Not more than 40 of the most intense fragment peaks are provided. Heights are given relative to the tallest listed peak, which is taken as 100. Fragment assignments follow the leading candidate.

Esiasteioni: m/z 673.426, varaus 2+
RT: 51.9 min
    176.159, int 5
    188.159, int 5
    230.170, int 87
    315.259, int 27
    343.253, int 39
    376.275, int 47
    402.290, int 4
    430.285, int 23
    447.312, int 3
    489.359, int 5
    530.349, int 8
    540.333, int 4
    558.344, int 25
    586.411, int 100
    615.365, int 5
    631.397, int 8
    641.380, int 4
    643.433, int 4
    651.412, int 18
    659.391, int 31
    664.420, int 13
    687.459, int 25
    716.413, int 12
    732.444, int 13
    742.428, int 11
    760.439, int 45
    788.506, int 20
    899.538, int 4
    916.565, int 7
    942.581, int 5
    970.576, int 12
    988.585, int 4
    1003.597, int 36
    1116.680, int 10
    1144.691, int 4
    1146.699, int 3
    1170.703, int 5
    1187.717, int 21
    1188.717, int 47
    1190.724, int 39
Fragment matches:
  230.170 whole tag
  315.259 a1
  343.253 b1
  376.275 y1
  402.290 a2
  430.285 b2
  489.359 y2
  530.349 a3
  540.333 b3-H2O
  558.344 b3
  586.411 y3
  631.397 a4
  641.380 b4-H2O
  659.391 b4
  664.420 precursor-H2O²⁺
  687.459 y4
  732.444 a5
  742.428 b5-H2O
  760.439 b5
  788.506 y5
  899.538 y6-NH3
  916.565 y6
  942.581 a7
  970.576 b7
  1003.597 y7
Candidate sequences:
1) [TMT6plex]-LSQTTPLK[TMT6plex] (confidence 0.99)
Formula: C55[13C]8H110N12[15N]2O17
Calculated mass: 1344.8382 Da
Bond coverage: 7 of 7
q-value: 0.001
Order not fixed by the main ion series: none

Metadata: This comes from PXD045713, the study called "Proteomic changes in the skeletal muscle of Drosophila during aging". Biological source: Drosophila melanogaster. Recorded for this sample: run type: fraction series; strain: w1118; material: thorax (skeletal muscle), male; mixed conditions: age 1 week and 8 weeks; fraction: 3. The digest was prepared with trypsin. Recorded with HCD fragmentation (instrument: Orbitrap Fusion).